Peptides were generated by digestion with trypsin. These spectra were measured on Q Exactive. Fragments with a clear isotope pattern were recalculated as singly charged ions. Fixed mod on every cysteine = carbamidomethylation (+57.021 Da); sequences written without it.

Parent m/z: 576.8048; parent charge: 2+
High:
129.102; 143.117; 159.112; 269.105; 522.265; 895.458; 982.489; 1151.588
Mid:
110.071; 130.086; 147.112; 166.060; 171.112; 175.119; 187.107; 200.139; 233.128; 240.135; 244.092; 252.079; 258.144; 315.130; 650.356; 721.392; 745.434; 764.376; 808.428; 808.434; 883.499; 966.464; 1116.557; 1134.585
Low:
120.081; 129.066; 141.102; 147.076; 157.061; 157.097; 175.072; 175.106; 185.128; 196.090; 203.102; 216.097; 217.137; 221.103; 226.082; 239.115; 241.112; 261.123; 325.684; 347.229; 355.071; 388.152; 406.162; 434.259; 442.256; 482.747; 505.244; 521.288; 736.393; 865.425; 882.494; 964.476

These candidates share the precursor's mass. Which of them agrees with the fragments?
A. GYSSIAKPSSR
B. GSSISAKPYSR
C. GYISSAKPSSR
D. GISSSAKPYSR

D. b and y ions matched to peaks: 1 for A, 6 for B, 1 for C and 10 for D.

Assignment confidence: 99%
Ions assigned:
  143.117 a2
  147.076 int SS-CO
  157.061 int SS-H2O
  171.112 b2
  175.072 int SS
  175.119 y1
  200.139 int AK
  233.128 int PY-CO
  240.135 b3-H2O
  258.144 b3
  261.123 int PY
  325.684 y5 2+
  482.747 y9-H2O 2+
  505.244 y4-NH3
  522.265 y4
  650.356 y5
  721.392 y6
  808.428 y7
  895.458 y8
  964.476 y9-H2O
  982.489 y9